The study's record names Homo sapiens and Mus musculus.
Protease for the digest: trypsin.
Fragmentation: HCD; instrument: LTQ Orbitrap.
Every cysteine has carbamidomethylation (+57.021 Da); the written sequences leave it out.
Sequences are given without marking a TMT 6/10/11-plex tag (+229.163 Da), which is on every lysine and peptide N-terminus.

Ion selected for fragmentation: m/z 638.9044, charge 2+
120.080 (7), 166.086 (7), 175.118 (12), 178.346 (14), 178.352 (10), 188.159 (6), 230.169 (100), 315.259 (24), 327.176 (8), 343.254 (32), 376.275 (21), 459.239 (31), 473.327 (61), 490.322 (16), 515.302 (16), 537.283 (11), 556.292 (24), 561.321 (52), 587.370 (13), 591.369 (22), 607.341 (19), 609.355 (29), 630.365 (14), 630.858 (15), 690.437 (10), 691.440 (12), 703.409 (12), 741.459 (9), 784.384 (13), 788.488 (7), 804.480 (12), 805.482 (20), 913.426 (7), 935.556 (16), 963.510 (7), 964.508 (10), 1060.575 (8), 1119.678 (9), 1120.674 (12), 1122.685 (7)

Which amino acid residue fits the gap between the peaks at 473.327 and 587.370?
A gap of 114.043 fits asparagine (N), residue mass 114.043.

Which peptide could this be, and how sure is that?
IFTVNPK, probability 99%

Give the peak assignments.
* 230.169 = tag ion
* 473.327 = y2
* 343.254 = b1
* 315.259 = a1
* 591.369 = b3
* 376.275 = y1
* 490.322 = b2
* 587.370 = y3
* 804.480 = b5
* 690.437 = b4
* 120.080 = Imm-F